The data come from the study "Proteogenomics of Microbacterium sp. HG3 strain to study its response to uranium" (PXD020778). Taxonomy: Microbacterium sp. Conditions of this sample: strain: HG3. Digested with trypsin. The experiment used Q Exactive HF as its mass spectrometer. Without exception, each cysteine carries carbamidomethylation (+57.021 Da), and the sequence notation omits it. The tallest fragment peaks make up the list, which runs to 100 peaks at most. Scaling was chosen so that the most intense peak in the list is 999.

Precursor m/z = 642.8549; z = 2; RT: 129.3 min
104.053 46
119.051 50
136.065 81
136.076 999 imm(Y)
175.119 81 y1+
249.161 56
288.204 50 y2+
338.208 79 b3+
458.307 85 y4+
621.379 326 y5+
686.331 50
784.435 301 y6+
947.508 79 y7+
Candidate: [-17.0265]-QLLYYYGLLR
Probability: 0.99
Modified residues: cyclisation to pyroglutamate on the N-terminus | Calculated monoisotopic mass: 1283.6914 Da | Residues whose order the peaks leave open: Q1-L3, G7-L8